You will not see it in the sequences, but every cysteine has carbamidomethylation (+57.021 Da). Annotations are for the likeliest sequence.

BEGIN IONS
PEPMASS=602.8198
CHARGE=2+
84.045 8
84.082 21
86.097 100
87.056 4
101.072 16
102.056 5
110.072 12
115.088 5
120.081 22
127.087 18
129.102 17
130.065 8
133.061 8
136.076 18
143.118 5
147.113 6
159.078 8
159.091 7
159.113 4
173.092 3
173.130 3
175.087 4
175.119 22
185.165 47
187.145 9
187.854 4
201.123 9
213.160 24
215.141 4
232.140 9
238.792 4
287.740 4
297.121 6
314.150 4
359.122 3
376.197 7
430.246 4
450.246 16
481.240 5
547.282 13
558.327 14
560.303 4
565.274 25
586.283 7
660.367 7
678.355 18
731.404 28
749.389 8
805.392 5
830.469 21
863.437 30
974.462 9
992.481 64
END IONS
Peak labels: 86.097 is immonium L/I; 992.481 is y9; 185.165 is a2; 863.437 is y8; 565.274 is y5; 213.160 is b2; 120.081 is immonium F; 175.119 is y1; 678.355 is y6; 450.246 is y4; 232.140 is y2; 974.462 is y9-H2O; 84.045 is immonium E-H2O; 749.389 is y7; 102.056 is immonium E; 87.056 is immonium N
Sequence: IVENALDAFGR [near certain]
Modified residues: none
Monoisotopic mass: 1203.6248 Da
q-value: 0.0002
Observed mass: 1203.625 Da
Order taken from the database: I1-V2, A8-F9

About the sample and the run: Organism(s): Pseudomonas aeruginosa BWHPSA046. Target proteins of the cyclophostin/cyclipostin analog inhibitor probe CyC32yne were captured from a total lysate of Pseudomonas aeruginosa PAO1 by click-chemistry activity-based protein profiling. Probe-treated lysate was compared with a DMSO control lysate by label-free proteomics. Sample conditions: strain: PAO1; material: total cell lysate; extract: streptavidin enrichment of desthiobiotin-clicked proteins. The digestion used trypsin. Run on Q Exactive Plus. Fragment peaks have been charge-reduced to 1+ wherever their charge could be determined.